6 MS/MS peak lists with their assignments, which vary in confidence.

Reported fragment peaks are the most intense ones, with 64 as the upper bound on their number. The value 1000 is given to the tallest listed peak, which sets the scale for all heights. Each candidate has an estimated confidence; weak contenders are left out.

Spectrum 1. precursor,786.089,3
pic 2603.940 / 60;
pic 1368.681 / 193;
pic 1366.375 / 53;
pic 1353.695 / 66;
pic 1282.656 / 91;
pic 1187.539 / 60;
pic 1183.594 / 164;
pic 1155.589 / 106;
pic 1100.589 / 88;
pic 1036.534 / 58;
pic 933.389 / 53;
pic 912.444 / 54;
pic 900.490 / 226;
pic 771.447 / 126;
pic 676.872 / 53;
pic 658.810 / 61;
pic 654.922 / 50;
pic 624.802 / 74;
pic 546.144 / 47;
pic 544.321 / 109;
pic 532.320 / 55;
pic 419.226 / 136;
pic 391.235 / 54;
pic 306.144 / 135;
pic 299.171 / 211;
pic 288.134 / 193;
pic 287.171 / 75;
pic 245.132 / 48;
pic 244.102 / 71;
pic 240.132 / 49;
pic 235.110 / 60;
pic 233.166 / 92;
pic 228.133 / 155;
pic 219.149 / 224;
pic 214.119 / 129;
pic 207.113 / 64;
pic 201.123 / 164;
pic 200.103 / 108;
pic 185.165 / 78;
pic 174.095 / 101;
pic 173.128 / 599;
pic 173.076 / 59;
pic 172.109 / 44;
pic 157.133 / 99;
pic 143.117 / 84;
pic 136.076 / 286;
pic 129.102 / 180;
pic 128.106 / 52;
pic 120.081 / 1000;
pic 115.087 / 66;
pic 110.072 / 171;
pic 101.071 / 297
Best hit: GTFIIDPDGVIQTVEINAGGIGR[+14.0157] (prob. 0.35)
Peaks accounted for:
pic 2603.940 / 60 <unknown>;
pic 1368.681 / 193 <unknown>;
pic 1366.375 / 53 <unknown>;
pic 1353.695 / 66 <unknown>;
pic 1282.656 / 91 <unknown>;
pic 1187.539 / 60 <unknown>;
pic 1183.594 / 164 <unknown>;
pic 1155.589 / 106 <unknown>;
pic 1100.589 / 88 <y11>;
pic 1036.534 / 58 <unknown>;
pic 933.389 / 53 <unknown>;
pic 912.444 / 54 <unknown>;
pic 900.490 / 226 <y9>;
pic 771.447 / 126 <y8>;
pic 676.872 / 53 <unknown>;
pic 658.810 / 61 <unknown>;
pic 654.922 / 50 <unknown>;
pic 624.802 / 74 <unknown>;
pic 546.144 / 47 <unknown>;
pic 544.321 / 109 <y6>;
pic 532.320 / 55 <b5>;
pic 419.226 / 136 <b4>;
pic 391.235 / 54 <a4>;
pic 306.144 / 135 <b3>;
pic 299.171 / 211 <int(INA)>;
pic 288.134 / 193 <b3-18>;
pic 287.171 / 75 <unknown>;
pic 245.132 / 48 <unknown>;
pic 244.102 / 71 <unknown>;
pic 240.132 / 49 <unknown>;
pic 235.110 / 60 <unknown>;
pic 233.166 / 92 <unknown>;
pic 228.133 / 155 <int(GGI)>;
pic 219.149 / 224 <unknown>;
pic 214.119 / 129 <unknown>;
pic 207.113 / 64 <unknown>;
pic 201.123 / 164 <unknown>;
pic 200.103 / 108 <unknown>;
pic 185.165 / 78 <unknown>;
pic 174.095 / 101 <unknown>;
pic 173.128 / 599 <unknown>;
pic 173.076 / 59 <unknown>;
pic 172.109 / 44 <y1-17>;
pic 157.133 / 99 <unknown>;
pic 143.117 / 84 <unknown>;
pic 136.076 / 286 <unknown>;
pic 129.102 / 180 <unknown>;
pic 128.106 / 52 <unknown>;
pic 120.081 / 1000 <imm(F)>;
pic 115.087 / 66 <unknown>;
pic 110.072 / 171 <unknown>;
pic 101.071 / 297 <imm(Q)>

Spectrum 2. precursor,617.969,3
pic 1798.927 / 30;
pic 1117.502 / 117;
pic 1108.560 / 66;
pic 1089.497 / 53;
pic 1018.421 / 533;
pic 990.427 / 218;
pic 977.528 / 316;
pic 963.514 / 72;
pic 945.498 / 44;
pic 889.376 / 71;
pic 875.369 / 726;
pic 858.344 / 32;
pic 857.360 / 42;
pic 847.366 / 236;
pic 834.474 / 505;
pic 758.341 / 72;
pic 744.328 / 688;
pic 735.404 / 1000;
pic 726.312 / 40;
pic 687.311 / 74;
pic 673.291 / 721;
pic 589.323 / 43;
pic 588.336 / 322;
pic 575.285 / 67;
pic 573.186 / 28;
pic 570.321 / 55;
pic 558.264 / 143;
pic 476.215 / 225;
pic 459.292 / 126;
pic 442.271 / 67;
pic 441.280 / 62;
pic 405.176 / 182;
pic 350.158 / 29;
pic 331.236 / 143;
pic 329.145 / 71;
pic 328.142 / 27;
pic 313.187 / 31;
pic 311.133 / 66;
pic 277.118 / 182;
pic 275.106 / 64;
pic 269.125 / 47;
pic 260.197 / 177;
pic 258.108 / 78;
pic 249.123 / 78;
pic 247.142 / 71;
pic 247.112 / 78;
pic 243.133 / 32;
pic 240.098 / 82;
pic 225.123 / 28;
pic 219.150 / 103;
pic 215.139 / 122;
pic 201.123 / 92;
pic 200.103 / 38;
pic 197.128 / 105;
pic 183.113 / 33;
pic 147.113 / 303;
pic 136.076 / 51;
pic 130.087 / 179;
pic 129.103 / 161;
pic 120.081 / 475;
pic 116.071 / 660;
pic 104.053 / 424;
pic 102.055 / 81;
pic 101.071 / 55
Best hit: ERTGNDAME[+14.0157]VFEQALK (prob. 0.90)
Peaks accounted for:
pic 1798.927 / 30 <unknown>;
pic 1117.502 / 117 <b10>;
pic 1108.560 / 66 <y9>;
pic 1089.497 / 53 <a10>;
pic 1018.421 / 533 <b9>;
pic 990.427 / 218 <a9>;
pic 977.528 / 316 <y8>;
pic 963.514 / 72 <unknown>;
pic 945.498 / 44 <unknown>;
pic 889.376 / 71 <unknown>;
pic 875.369 / 726 <b8>;
pic 858.344 / 32 <b8-17>;
pic 857.360 / 42 <b8-18>;
pic 847.366 / 236 <unknown>;
pic 834.474 / 505 <y7>;
pic 758.341 / 72 <unknown>;
pic 744.328 / 688 <b7>;
pic 735.404 / 1000 <y6>;
pic 726.312 / 40 <b7-18>;
pic 687.311 / 74 <unknown>;
pic 673.291 / 721 <b6>;
pic 589.323 / 43 <unknown>;
pic 588.336 / 322 <y5>;
pic 575.285 / 67 <unknown>;
pic 573.186 / 28 <unknown>;
pic 570.321 / 55 <y5-18>;
pic 558.264 / 143 <b5>;
pic 476.215 / 225 <int(FEQA)>;
pic 459.292 / 126 <y4>;
pic 442.271 / 67 <y4-17>;
pic 441.280 / 62 <y4-18>;
pic 405.176 / 182 <int(FEQ)>;
pic 350.158 / 29 <unknown>;
pic 331.236 / 143 <y3>;
pic 329.145 / 71 <int(EQA)>;
pic 328.142 / 27 <b6-18^2>;
pic 313.187 / 31 <int(QAL)>;
pic 311.133 / 66 <int(EQA-18)>;
pic 277.118 / 182 <int(FE)>;
pic 275.106 / 64 <int(ME[+14.0157])>;
pic 269.125 / 47 <b2-17>;
pic 260.197 / 177 <y2>;
pic 258.108 / 78 <int(EQ)>;
pic 249.123 / 78 <int(FE-28)>;
pic 247.142 / 71 <int(VF)>;
pic 247.112 / 78 <int(ME[+14.0157]-28)>;
pic 243.133 / 32 <int(E[+14.0157]V)>;
pic 240.098 / 82 <int(EQ-18)>;
pic 225.123 / 28 <int(E[+14.0157]V-18)>;
pic 219.150 / 103 <int(VF-28)>;
pic 215.139 / 122 <int(E[+14.0157]V-28)>;
pic 201.123 / 92 <unknown>;
pic 200.103 / 38 <int(QA)>;
pic 197.128 / 105 <unknown>;
pic 183.113 / 33 <unknown>;
pic 147.113 / 303 <y1>;
pic 136.076 / 51 <unknown>;
pic 130.087 / 179 <y1-17>;
pic 129.103 / 161 <y1-18>;
pic 120.081 / 475 <imm(F)>;
pic 116.071 / 660 <unknown>;
pic 104.053 / 424 <imm(M)>;
pic 102.055 / 81 <a1>;
pic 101.071 / 55 <imm(Q)>

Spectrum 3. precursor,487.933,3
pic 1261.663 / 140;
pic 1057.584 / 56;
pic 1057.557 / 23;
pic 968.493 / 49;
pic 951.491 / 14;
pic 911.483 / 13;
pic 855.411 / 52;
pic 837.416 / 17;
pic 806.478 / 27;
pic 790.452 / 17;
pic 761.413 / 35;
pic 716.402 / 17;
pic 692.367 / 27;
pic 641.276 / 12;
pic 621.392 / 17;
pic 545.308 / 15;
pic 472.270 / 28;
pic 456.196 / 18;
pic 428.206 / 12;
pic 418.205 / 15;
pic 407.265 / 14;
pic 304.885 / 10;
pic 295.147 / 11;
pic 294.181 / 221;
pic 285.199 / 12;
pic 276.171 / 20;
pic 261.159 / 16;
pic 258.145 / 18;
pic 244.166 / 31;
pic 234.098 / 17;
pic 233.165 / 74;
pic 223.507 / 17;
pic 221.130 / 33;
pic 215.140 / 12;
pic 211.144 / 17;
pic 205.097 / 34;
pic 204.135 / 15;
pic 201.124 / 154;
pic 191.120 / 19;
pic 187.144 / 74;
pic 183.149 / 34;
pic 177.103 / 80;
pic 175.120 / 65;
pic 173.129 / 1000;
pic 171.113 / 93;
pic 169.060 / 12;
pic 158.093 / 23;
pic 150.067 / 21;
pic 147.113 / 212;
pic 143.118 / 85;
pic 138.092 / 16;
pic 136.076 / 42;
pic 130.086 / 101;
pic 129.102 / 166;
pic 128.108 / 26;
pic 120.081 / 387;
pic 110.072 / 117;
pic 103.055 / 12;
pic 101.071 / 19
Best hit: SLGFGGHNATLIFK (prob. 0.99)
Peaks accounted for:
pic 1261.663 / 140 <y12>;
pic 1057.584 / 56 <y10>;
pic 1057.557 / 23 <unknown>;
pic 968.493 / 49 <unknown>;
pic 951.491 / 14 <unknown>;
pic 911.483 / 13 <unknown>;
pic 855.411 / 52 <unknown>;
pic 837.416 / 17 <unknown>;
pic 806.478 / 27 <y7>;
pic 790.452 / 17 <unknown>;
pic 761.413 / 35 <unknown>;
pic 716.402 / 17 <unknown>;
pic 692.367 / 27 <unknown>;
pic 641.276 / 12 <unknown>;
pic 621.392 / 17 <y5>;
pic 545.308 / 15 <unknown>;
pic 472.270 / 28 <y8^2>;
pic 456.196 / 18 <unknown>;
pic 428.206 / 12 <unknown>;
pic 418.205 / 15 <unknown>;
pic 407.265 / 14 <y3>;
pic 304.885 / 10 <unknown>;
pic 295.147 / 11 <unknown>;
pic 294.181 / 221 <y2>;
pic 285.199 / 12 <unknown>;
pic 276.171 / 20 <y2-18>;
pic 261.159 / 16 <int(IF)>;
pic 258.145 / 18 <b3>;
pic 244.166 / 31 <unknown>;
pic 234.098 / 17 <unknown>;
pic 233.165 / 74 <int(IF-28)>;
pic 223.507 / 17 <unknown>;
pic 221.130 / 33 <unknown>;
pic 215.140 / 12 <int(TL)>;
pic 211.144 / 17 <unknown>;
pic 205.097 / 34 <int(GF)>;
pic 204.135 / 15 <y3^2>;
pic 201.124 / 154 <b2>;
pic 191.120 / 19 <unknown>;
pic 187.144 / 74 <int(TL-28)>;
pic 183.149 / 34 <unknown>;
pic 177.103 / 80 <int(GF-28)>;
pic 175.120 / 65 <unknown>;
pic 173.129 / 1000 <a2>;
pic 171.113 / 93 <int(LG)>;
pic 169.060 / 12 <unknown>;
pic 158.093 / 23 <unknown>;
pic 150.067 / 21 <unknown>;
pic 147.113 / 212 <y1>;
pic 143.118 / 85 <int(LG-28)>;
pic 138.092 / 16 <unknown>;
pic 136.076 / 42 <unknown>;
pic 130.086 / 101 <y1-17>;
pic 129.102 / 166 <y1-18>;
pic 128.108 / 26 <unknown>;
pic 120.081 / 387 <imm(F)>;
pic 110.072 / 117 <imm(H)>;
pic 103.055 / 12 <unknown>;
pic 101.071 / 19 <unknown>

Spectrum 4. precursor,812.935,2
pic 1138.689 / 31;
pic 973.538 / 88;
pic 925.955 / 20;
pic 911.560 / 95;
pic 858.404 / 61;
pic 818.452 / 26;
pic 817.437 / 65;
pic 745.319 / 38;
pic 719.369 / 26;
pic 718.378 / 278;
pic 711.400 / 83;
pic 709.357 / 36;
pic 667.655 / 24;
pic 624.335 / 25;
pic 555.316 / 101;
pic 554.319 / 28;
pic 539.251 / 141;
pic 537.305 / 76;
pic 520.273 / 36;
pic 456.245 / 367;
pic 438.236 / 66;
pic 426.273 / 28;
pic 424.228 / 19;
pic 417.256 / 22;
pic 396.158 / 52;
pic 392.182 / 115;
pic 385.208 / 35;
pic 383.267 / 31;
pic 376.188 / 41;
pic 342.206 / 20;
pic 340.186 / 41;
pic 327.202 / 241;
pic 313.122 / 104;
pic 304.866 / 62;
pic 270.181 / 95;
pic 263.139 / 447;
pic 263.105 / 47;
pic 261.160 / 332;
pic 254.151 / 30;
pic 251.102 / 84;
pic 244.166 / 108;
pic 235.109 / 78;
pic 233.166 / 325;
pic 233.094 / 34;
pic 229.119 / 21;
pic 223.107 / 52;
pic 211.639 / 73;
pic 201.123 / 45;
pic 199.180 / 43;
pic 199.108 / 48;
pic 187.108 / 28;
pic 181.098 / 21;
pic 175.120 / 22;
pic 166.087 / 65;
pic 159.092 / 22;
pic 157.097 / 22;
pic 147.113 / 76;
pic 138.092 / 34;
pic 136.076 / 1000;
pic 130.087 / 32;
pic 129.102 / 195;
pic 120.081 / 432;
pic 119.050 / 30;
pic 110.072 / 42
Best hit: FLYDIGVVPTKEPF (prob. 0.99)
Peaks accounted for:
pic 1138.689 / 31 <unknown>;
pic 973.538 / 88 <y9>;
pic 925.955 / 20 <unknown>;
pic 911.560 / 95 <unknown>;
pic 858.404 / 61 <unknown>;
pic 818.452 / 26 <unknown>;
pic 817.437 / 65 <y7>;
pic 745.319 / 38 <unknown>;
pic 719.369 / 26 <unknown>;
pic 718.378 / 278 <y6>;
pic 711.400 / 83 <unknown>;
pic 709.357 / 36 <b6>;
pic 667.655 / 24 <unknown>;
pic 624.335 / 25 <unknown>;
pic 555.316 / 101 <unknown>;
pic 554.319 / 28 <unknown>;
pic 539.251 / 141 <b4>;
pic 537.305 / 76 <unknown>;
pic 520.273 / 36 <y4>;
pic 456.245 / 367 <int(PTKE)>;
pic 438.236 / 66 <unknown>;
pic 426.273 / 28 <int(VPTK)>;
pic 424.228 / 19 <b3>;
pic 417.256 / 22 <unknown>;
pic 396.158 / 52 <unknown>;
pic 392.182 / 115 <y3>;
pic 385.208 / 35 <int(DIGV)>;
pic 383.267 / 31 <unknown>;
pic 376.188 / 41 <unknown>;
pic 342.206 / 20 <unknown>;
pic 340.186 / 41 <unknown>;
pic 327.202 / 241 <int(PTK)>;
pic 313.122 / 104 <unknown>;
pic 304.866 / 62 <unknown>;
pic 270.181 / 95 <int(IGV)>;
pic 263.139 / 447 <y2>;
pic 263.105 / 47 <unknown>;
pic 261.160 / 332 <b2>;
pic 254.151 / 30 <unknown>;
pic 251.102 / 84 <unknown>;
pic 244.166 / 108 <unknown>;
pic 235.109 / 78 <unknown>;
pic 233.166 / 325 <a2>;
pic 233.094 / 34 <unknown>;
pic 229.119 / 21 <int(DI)>;
pic 223.107 / 52 <unknown>;
pic 211.639 / 73 <unknown>;
pic 201.123 / 45 <int(DI-28)>;
pic 199.180 / 43 <unknown>;
pic 199.108 / 48 <int(PT)>;
pic 187.108 / 28 <unknown>;
pic 181.098 / 21 <int(PT-18)>;
pic 175.120 / 22 <unknown>;
pic 166.087 / 65 <y1>;
pic 159.092 / 22 <unknown>;
pic 157.097 / 22 <int(GV)>;
pic 147.113 / 76 <unknown>;
pic 138.092 / 34 <unknown>;
pic 136.076 / 1000 <imm(Y)>;
pic 130.087 / 32 <unknown>;
pic 129.102 / 195 <int(GV-28)>;
pic 120.081 / 432 <imm(F)>;
pic 119.050 / 30 <unknown>;
pic 110.072 / 42 <unknown>

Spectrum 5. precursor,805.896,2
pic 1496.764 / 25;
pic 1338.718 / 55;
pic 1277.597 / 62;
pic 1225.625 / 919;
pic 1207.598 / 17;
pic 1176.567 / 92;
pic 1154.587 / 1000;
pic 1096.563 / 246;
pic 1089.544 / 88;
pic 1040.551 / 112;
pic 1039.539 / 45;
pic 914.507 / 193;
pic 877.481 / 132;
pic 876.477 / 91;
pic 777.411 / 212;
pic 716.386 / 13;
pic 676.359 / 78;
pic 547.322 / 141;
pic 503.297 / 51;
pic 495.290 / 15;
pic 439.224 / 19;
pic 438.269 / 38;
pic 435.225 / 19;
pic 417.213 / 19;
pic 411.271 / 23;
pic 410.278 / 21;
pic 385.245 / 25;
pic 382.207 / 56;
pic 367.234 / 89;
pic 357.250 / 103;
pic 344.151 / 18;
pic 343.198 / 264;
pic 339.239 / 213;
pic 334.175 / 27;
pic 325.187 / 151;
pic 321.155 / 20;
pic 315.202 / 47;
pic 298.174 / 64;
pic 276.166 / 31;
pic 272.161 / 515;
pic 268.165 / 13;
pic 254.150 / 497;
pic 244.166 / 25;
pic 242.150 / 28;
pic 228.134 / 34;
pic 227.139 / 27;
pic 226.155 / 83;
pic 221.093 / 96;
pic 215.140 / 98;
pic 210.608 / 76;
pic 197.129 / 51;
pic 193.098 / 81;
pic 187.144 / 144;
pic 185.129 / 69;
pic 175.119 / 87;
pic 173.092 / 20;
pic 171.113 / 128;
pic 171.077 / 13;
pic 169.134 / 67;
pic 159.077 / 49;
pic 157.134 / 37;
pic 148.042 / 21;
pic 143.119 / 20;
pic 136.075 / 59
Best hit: GYLTSC[+71.0371]PTN[+0.9840]VGTGLR (prob. 0.55)
Peaks accounted for:
pic 1496.764 / 25 <unknown>;
pic 1338.718 / 55 <unknown>;
pic 1277.597 / 62 <y12>;
pic 1225.625 / 919 <unknown>;
pic 1207.598 / 17 <unknown>;
pic 1176.567 / 92 <y11>;
pic 1154.587 / 1000 <unknown>;
pic 1096.563 / 246 <unknown>;
pic 1089.544 / 88 <y10>;
pic 1040.551 / 112 <unknown>;
pic 1039.539 / 45 <unknown>;
pic 914.507 / 193 <unknown>;
pic 877.481 / 132 <unknown>;
pic 876.477 / 91 <unknown>;
pic 777.411 / 212 <unknown>;
pic 716.386 / 13 <unknown>;
pic 676.359 / 78 <unknown>;
pic 547.322 / 141 <unknown>;
pic 503.297 / 51 <y5>;
pic 495.290 / 15 <unknown>;
pic 439.224 / 19 <unknown>;
pic 438.269 / 38 <unknown>;
pic 435.225 / 19 <b4>;
pic 417.213 / 19 <b4-18>;
pic 411.271 / 23 <unknown>;
pic 410.278 / 21 <unknown>;
pic 385.245 / 25 <unknown>;
pic 382.207 / 56 <unknown>;
pic 367.234 / 89 <unknown>;
pic 357.250 / 103 <unknown>;
pic 344.151 / 18 <unknown>;
pic 343.198 / 264 <unknown>;
pic 339.239 / 213 <unknown>;
pic 334.175 / 27 <b3>;
pic 325.187 / 151 <unknown>;
pic 321.155 / 20 <unknown>;
pic 315.202 / 47 <unknown>;
pic 298.174 / 64 <unknown>;
pic 276.166 / 31 <unknown>;
pic 272.161 / 515 <unknown>;
pic 268.165 / 13 <unknown>;
pic 254.150 / 497 <unknown>;
pic 244.166 / 25 <unknown>;
pic 242.150 / 28 <unknown>;
pic 228.134 / 34 <unknown>;
pic 227.139 / 27 <unknown>;
pic 226.155 / 83 <unknown>;
pic 221.093 / 96 <b2>;
pic 215.140 / 98 <unknown>;
pic 210.608 / 76 <unknown>;
pic 197.129 / 51 <unknown>;
pic 193.098 / 81 <a2>;
pic 187.144 / 144 <unknown>;
pic 185.129 / 69 <unknown>;
pic 175.119 / 87 <y1>;
pic 173.092 / 20 <unknown>;
pic 171.113 / 128 <unknown>;
pic 171.077 / 13 <unknown>;
pic 169.134 / 67 <unknown>;
pic 159.077 / 49 <unknown>;
pic 157.134 / 37 <unknown>;
pic 148.042 / 21 <unknown>;
pic 143.119 / 20 <unknown>;
pic 136.075 / 59 <imm(Y)>

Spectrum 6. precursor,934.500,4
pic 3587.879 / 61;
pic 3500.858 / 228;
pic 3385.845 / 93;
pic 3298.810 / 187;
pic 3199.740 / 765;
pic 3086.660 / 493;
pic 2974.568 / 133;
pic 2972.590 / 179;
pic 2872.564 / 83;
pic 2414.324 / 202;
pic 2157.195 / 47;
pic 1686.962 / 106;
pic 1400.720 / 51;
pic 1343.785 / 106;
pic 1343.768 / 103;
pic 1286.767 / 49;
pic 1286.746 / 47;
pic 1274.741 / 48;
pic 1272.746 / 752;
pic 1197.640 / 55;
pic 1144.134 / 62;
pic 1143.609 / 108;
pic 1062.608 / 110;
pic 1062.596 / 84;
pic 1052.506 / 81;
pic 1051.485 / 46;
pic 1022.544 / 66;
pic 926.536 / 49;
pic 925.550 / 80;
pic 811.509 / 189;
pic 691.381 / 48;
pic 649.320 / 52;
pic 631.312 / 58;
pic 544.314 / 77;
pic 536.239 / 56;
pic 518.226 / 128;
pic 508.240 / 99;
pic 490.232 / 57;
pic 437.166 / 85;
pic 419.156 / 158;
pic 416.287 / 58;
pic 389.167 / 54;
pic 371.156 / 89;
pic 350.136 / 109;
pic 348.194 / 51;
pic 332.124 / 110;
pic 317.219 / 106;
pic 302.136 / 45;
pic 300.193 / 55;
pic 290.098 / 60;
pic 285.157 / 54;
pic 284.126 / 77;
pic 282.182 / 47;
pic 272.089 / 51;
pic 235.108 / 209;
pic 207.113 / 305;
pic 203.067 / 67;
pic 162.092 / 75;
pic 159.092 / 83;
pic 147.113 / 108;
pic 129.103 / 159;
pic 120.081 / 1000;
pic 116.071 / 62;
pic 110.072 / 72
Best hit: FSDSVLLTDETIKEIEDISE[+14.0157]LAPLHNPANIVGIK (prob. 0.70) or FSDSVLLTDETIKEIE[+14.0157]DISELAPLHNPANIVGIK (prob. 0.10) or FSDSVLLTDETIKEIED[+14.0157]ISELAPLHNPANIVGIK (prob. 0.05)
Positional isomers that this scan does not fully resolve.
Peaks accounted for, taking the likeliest candidate:
pic 3587.879 / 61 <y33>;
pic 3500.858 / 228 <y32>;
pic 3385.845 / 93 <y31>;
pic 3298.810 / 187 <y30>;
pic 3199.740 / 765 <y29>;
pic 3086.660 / 493 <y28>;
pic 2974.568 / 133 <unknown>;
pic 2972.590 / 179 <unknown>;
pic 2872.564 / 83 <y26>;
pic 2414.324 / 202 <y22>;
pic 2157.195 / 47 <y20>;
pic 1686.962 / 106 <y16>;
pic 1400.720 / 51 <unknown>;
pic 1343.785 / 106 <y13>;
pic 1343.768 / 103 <unknown>;
pic 1286.767 / 49 <unknown>;
pic 1286.746 / 47 <unknown>;
pic 1274.741 / 48 <unknown>;
pic 1272.746 / 752 <y12>;
pic 1197.640 / 55 <unknown>;
pic 1144.134 / 62 <unknown>;
pic 1143.609 / 108 <y21^2>;
pic 1062.608 / 110 <y10>;
pic 1062.596 / 84 <unknown>;
pic 1052.506 / 81 <unknown>;
pic 1051.485 / 46 <unknown>;
pic 1022.544 / 66 <y19^2>;
pic 926.536 / 49 <unknown>;
pic 925.550 / 80 <y9>;
pic 811.509 / 189 <y8>;
pic 691.381 / 48 <unknown>;
pic 649.320 / 52 <b6>;
pic 631.312 / 58 <b6-18>;
pic 544.314 / 77 <unknown>;
pic 536.239 / 56 <b5>;
pic 518.226 / 128 <b5-18>;
pic 508.240 / 99 <a5>;
pic 490.232 / 57 <unknown>;
pic 437.166 / 85 <b4>;
pic 419.156 / 158 <b4-18>;
pic 416.287 / 58 <y4>;
pic 389.167 / 54 <int(SDSV)>;
pic 371.156 / 89 <unknown>;
pic 350.136 / 109 <b3>;
pic 348.194 / 51 <unknown>;
pic 332.124 / 110 <b3-18>;
pic 317.219 / 106 <y3>;
pic 302.136 / 45 <int(DSV)>;
pic 300.193 / 55 <y3-17>;
pic 290.098 / 60 <int(SDS)>;
pic 285.157 / 54 <unknown>;
pic 284.126 / 77 <int(DSV-18)>;
pic 282.182 / 47 <int(LAP)>;
pic 272.089 / 51 <int(SDS-18)>;
pic 235.108 / 209 <b2>;
pic 207.113 / 305 <a2>;
pic 203.067 / 67 <int(SD)>;
pic 162.092 / 75 <unknown>;
pic 159.092 / 83 <unknown>;
pic 147.113 / 108 <y1>;
pic 129.103 / 159 <y1-18>;
pic 120.081 / 1000 <imm(F)>;
pic 116.071 / 62 <unknown>;
pic 110.072 / 72 <imm(H)>

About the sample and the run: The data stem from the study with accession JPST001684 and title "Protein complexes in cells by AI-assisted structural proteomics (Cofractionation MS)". Sample species: Bacillus subtilis subsp. subtilis str. 168. Digestion: trypsin. Acquisition was done on Q Exactive.